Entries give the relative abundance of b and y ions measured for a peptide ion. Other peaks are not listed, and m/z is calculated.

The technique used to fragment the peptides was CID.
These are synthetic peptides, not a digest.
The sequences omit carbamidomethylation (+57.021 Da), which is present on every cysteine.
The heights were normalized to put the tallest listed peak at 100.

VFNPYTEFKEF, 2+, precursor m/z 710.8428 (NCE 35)
247.144	14	b2
295.129	4	y2
350.171	1	y5(2+)
361.187	22	b3
423.224	21	y3
458.240	3	b4
482.227	2	y7(2+)
530.753	11	y8(2+)
563.782	4	b9(2+)
570.292	24	y4
587.774	55	y9(2+)
621.303	6	b5
628.303	26	b10(2+)
661.309	8	y10(2+)
699.335	12	y5
722.351	3	b6
800.383	19	y6
851.393	8	b7
963.446	8	y7
998.462	16	b8
1060.499	100	y8
1126.557	11	b9
1174.542	43	y9
1255.599	7	b10
1321.610	2	y10

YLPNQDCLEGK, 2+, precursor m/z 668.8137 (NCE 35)
204.134	1	y2
277.155	3	b2
303.649	1	y5(2+)
333.177	1	y3
374.207	1	b3
425.192	1	y7(2+)
446.261	1	y4
482.214	1	y8(2+)
488.250	1	b4
530.740	100	y9(2+)
587.282	1	y10(2+)
606.292	1	y5
616.309	1	b5
721.319	1	y6
731.336	1	b6
849.377	1	y7
891.367	1	b7
963.420	1	y8
1004.451	1	b8
1060.473	16	y9
1133.493	1	b9
1173.557	1	y10
1190.515	1	b10

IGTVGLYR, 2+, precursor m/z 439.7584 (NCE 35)
171.113	11	b2
175.119	3	y1
272.160	14	b3
304.182	2	y5(2+)
338.182	16	y2
354.706	18	y6(2+)
371.229	20	b4
383.216	2	y7(2+)
428.250	3	b5
451.266	12	y3
508.288	100	y4
541.334	5	b6
607.356	28	y5
704.398	2	b7
708.404	32	y6
765.425	21	y7

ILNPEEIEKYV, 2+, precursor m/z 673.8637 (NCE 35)
227.175	19	b2
281.150	24	y2
326.189	1	y5(2+)
341.218	38	b3
390.711	1	y6(2+)
409.245	18	y3
438.271	1	b4
455.232	3	y7(2+)
503.758	13	y8(2+)
533.793	4	b9(2+)
538.287	23	y4
560.780	47	y9(2+)
567.314	7	b5
615.324	73	b10(2+)
617.322	8	y10(2+)
651.371	25	y5
696.356	11	b6
780.414	8	y6
809.440	15	b7
909.456	3	y7
938.483	22	b8
1006.509	100	y8
1066.578	39	b9
1120.552	71	y9
1229.641	10	b10
1233.636	3	y10

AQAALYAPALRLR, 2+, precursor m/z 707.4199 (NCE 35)
200.103	5	b2
271.140	38	b3
288.203	11	y2
342.177	22	b4
363.243	11	y6(2+)
398.761	9	y7(2+)
444.304	5	y3
455.261	13	b5
480.293	15	y8(2+)
536.835	14	y9(2+)
557.388	6	y4
563.822	2	b11(2+)
572.353	21	y10(2+)
607.872	35	y11(2+)
618.325	19	b6
620.364	5	b12(2+)
628.425	8	y5
671.901	22	y12(2+)
689.362	57	b7
725.478	100	y6
786.414	2	b8
796.515	58	y7
857.452	1	b9
959.578	79	y8
970.536	2	b10
1072.663	19	y9
1126.637	40	b11
1143.700	10	y10
1214.737	9	y11
1239.721	30	b12

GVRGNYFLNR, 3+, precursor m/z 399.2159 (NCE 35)
145.085	1	y2(2+)
157.097	6	b2
157.103	6	b3(2+)
175.119	53	y1
185.614	3	b4(2+)
201.627	21	y3(2+)
242.635	3	b5(2+)
275.161	95	y4(2+)
289.162	84	y2
313.198	13	b3
324.167	81	b6(2+)
356.692	21	y5(2+)
370.220	6	b4
397.701	1	b7(2+)
402.246	100	y3
442.225	4	y7(2+)
454.243	44	b8(2+)
484.263	32	b5
511.264	8	b9(2+)
520.275	26	y8(2+)
549.314	89	y4
569.809	13	y9(2+)
647.326	69	b6
712.378	2	y5
794.394	12	b7
826.421	1	y6
907.478	1	b8

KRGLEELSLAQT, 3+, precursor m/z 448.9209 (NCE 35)
143.105	1	b2(2+)
228.158	1	b4(2+)
248.124	2	y2
285.203	1	b2
292.679	2	b5(2+)
319.161	1	y3
342.225	1	b3
357.201	4	b6(2+)
413.743	14	b7(2+)
455.309	1	b4
457.259	2	b8(2+)
513.801	11	b9(2+)
519.277	1	y5
549.319	46	b10(2+)
584.352	1	b5
613.349	100	b11(2+)
632.361	1	y6
713.394	1	b6
826.478	1	b7
913.510	1	b8
1026.594	1	b9

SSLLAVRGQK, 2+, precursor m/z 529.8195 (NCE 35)
175.071	2	b2
275.171	1	y2
288.155	19	b3
294.185	1	y5(2+)
329.703	3	y6(2+)
332.193	8	y3
364.227	1	b7(2+)
386.245	25	y7(2+)
392.737	1	b8(2+)
401.239	9	b4
442.787	42	y8(2+)
456.767	1	b9(2+)
472.277	7	b5
486.303	9	y9(2+)
488.294	21	y4
571.345	3	b6
587.362	45	y5
658.399	100	y6
727.446	13	b7
771.484	43	y7
784.468	4	b8
884.568	7	y8
912.526	19	b9
971.600	1	y9

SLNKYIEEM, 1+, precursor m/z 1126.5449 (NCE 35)
315.166	1	b3
408.144	3	y3
443.261	20	b4
521.228	1	y4
606.325	67	b5
684.291	8	y5
719.409	92	b6
812.386	25	y6
848.451	68	b7
926.429	23	y7
977.494	100	b8
1039.513	1	y8

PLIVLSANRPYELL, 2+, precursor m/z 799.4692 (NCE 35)
245.186	1	y2
324.228	11	b3
374.229	1	y3
423.297	13	b4
488.267	1	y8(2+)
531.327	1	b10(2+)
531.783	1	y9(2+)
536.381	14	b5
537.292	6	y4
588.325	1	y10(2+)
612.859	7	b11(2+)
623.413	8	b6
634.345	23	y5
637.859	1	y11(2+)
677.380	100	b12(2+)
694.401	4	y12(2+)
694.450	4	b7
733.922	83	b13(2+)
790.446	9	y6
808.493	2	b8
904.489	16	y7
964.594	43	b9
975.526	16	y8
1061.647	1	b10
1062.558	36	y9
1175.642	17	y10
1224.710	4	b11
1274.710	9	y11
1353.753	9	b12
1387.794	4	y12
1466.837	1	b13
1500.878	1	y13

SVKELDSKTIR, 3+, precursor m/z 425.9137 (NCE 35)
158.105	1	b3(2+)
175.119	3	y1
187.108	3	b2
195.129	1	y3(2+)
259.176	2	y4(2+)
279.168	1	b5(2+)
288.203	3	y2
302.692	100	y5(2+)
315.203	1	b3
336.682	1	b6(2+)
360.206	1	y6(2+)
380.198	1	b7(2+)
389.251	29	y3
416.748	11	y7(2+)
444.245	4	b4
481.269	5	y8(2+)
494.769	1	b9(2+)
517.346	2	y4
545.317	48	y9(2+)
551.311	1	b10(2+)
557.329	2	b5
594.851	1	y10(2+)
604.378	1	y5
672.356	40	b6
719.405	1	y6
759.388	1	b7
832.489	1	y7
887.483	1	b8
961.531	1	y8
988.531	1	b9

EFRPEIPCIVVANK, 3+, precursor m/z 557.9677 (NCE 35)
261.156	1	y2
265.640	1	b4(2+)
265.668	1	y5(2+)
277.118	1	b2
322.211	1	y6(2+)
330.161	1	b5(2+)
332.193	2	y3
386.703	2	b6(2+)
431.261	5	y4
433.219	1	b3
435.229	2	b7(2+)
450.752	100	y8(2+)
507.294	1	y9(2+)
515.245	3	b8(2+)
530.272	12	b4
530.330	12	y5
571.787	4	b9(2+)
571.816	4	y10(2+)
620.342	1	y11(2+)
621.321	2	b10(2+)
643.414	6	y6
659.315	2	b5
670.855	2	b11(2+)
698.392	1	y12(2+)
706.374	1	b12(2+)
763.395	1	b13(2+)
772.399	16	b6
803.444	2	y7
869.452	1	b7
900.497	11	y8
1013.581	1	y9
1029.482	1	b8
1142.566	1	b9
1142.624	1	y10
1241.635	1	b10